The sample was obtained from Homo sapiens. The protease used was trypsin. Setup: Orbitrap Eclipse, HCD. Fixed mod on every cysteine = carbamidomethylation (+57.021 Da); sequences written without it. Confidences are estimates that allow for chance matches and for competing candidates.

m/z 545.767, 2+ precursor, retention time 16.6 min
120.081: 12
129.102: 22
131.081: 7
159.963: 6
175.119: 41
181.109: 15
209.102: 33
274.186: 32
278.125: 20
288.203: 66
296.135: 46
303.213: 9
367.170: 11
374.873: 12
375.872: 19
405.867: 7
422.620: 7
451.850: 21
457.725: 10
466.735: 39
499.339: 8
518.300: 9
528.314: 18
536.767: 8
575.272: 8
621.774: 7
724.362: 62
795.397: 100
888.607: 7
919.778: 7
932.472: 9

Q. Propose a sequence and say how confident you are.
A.
- SAHAGTYEVR [very high, 99%]

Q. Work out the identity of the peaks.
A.
* 131.081 = a2
* 175.119 = y1
* 181.109 = int. AH-CO
* 209.102 = int. AH
* 274.186 = y2
* 278.125 = b3-H2O
* 296.135 = b3
* 367.170 = b4
* 457.725 = y8-H2O^2
* 466.735 = y8^2
* 536.767 = precursor-H2O^2
* 724.362 = y6
* 795.397 = y7
* 932.472 = y8

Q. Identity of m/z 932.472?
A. m/z 932.472 is labelled y8, which refers to the last 8 residues (HAGTYEVR), charge 1+.

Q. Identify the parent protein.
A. Translocon-associated protein subunit delta (SSR4, P51571), residues 96 to 105.

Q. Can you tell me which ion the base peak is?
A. Ion: y7. m/z: 795.397. Corresponds to the last 7 residues (AGTYEVR), charge 1+.